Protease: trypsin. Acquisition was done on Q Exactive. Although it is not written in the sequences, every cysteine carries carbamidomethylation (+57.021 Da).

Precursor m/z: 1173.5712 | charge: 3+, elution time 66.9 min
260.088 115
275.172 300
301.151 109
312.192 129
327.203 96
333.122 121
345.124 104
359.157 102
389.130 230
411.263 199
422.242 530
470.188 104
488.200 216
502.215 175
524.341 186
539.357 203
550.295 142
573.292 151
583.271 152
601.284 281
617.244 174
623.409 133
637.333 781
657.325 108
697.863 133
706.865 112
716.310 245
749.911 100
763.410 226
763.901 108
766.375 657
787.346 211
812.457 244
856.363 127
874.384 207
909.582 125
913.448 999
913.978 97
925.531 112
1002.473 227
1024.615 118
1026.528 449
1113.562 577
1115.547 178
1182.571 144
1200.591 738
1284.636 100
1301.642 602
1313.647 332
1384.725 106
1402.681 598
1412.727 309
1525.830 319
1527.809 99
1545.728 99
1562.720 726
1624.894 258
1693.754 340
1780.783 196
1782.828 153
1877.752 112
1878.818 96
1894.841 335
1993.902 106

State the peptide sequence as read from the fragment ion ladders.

The neutral mass of the precursor (m/z 1173.5712, 3+) is 3517.692 Da.

With water plus a proton (19.018) as the starting point, the y ladder from the C-terminus reads:
y ion 275.172: +256.154 = a gap (could be K + Q, in either order)
y ion 422.242: +147.070 = F
y ion 550.295: +128.053 = Q
y ion 637.333: +87.038 = S
y ion 766.375: +129.042 = E
y ion 913.448: +147.073 = F
y ion 1026.528: +113.080 = L/I
y ion 1113.562: +87.034 = S
y ion 1301.642: +188.080 = a gap (could be G + M, or S + T, in either order)
y ion 1402.681: +101.039 = T
y ion 1562.720: +160.039 = C(+57.02)
y ion 1693.754: +131.034 = M
y ion 1780.783: +87.029 = S
y ion 1894.841: +114.058 = N
y ion 1993.902: +99.061 = V
From the last y ion to the intact peptide (MH+): 1524.80 = residues left unassigned

In the b series, reading runs from the N-terminus and begins at a proton (1.007):
b ion 359.157: +358.150 = residues left unassigned
b ion 488.200: +129.043 = E
b ion 601.284: +113.084 = L/I
b ion 716.310: +115.026 = D
b ion 787.346: +71.036 = A
b ion 874.384: +87.038 = S
b ion 1002.473: +128.089 = K
b ion 1200.591: +198.118 = a gap (could be P + T, or V + V, in either order)
b ion 1412.727: +212.136 = a gap (could be L/I + V, in either order)
b ion 1525.830: +113.103 = L/I
b ion 1624.894: +99.064 = V

Partial sequence: (358.150 Da)ELDASK(198.118 Da)(212.136 Da)LVNSMCT(188.080 Da)SLFESQF(256.154 Da). L = Leu or Ile.

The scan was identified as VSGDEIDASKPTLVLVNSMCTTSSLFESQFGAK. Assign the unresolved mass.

VSGD accounts for the 358.150 gap (calc. 358.149).
PT accounts for the 198.118 gap (calc. 198.100).
LV accounts for the 212.136 gap (calc. 212.152).
TS accounts for the 188.080 gap (calc. 188.080).
GAK accounts for the 256.154 gap (calc. 256.154).
The whole peptide comes to 3517.696 Da, against 3517.692 measured.

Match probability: 0.99
Fragment matches: 275.172 -> y3; 422.242 -> y4; 550.295 -> y5; 637.333 -> y6; 766.375 -> y7; 913.448 -> y8; 1026.528 -> y9; 1113.562 -> y10; 1301.642 -> y12; 1402.681 -> y13; 1562.720 -> y14; 1693.754 -> y15; 1780.783 -> y16; 1894.841 -> y17; 1993.902 -> y18; 359.157 -> b4; 488.200 -> b5; 601.284 -> b6; 716.310 -> b7; 787.346 -> b8; 874.384 -> b9; 1002.473 -> b10; 1200.591 -> b12; 1313.647 -> b13; 657.325 -> b13++; 1412.727 -> b14; 706.865 -> b14++; 1525.830 -> b15; 763.410 -> b15++; 1624.894 -> b16; 470.188 -> b5-H2O; 583.271 -> b6-H2O; 856.363 -> b9-H2O; 1182.571 -> b12-H2O; 697.863 -> b14-H2O++; 573.292 -> a6; 1384.725 -> a14; 260.088 -> internal SGD; 301.151 -> internal VNS; 312.192 -> internal PTL; 327.203 -> internal KPT; 333.122 -> internal NSM; 389.130 -> internal SGDE; 411.263 -> internal PTLV; 524.341 -> internal PTLVL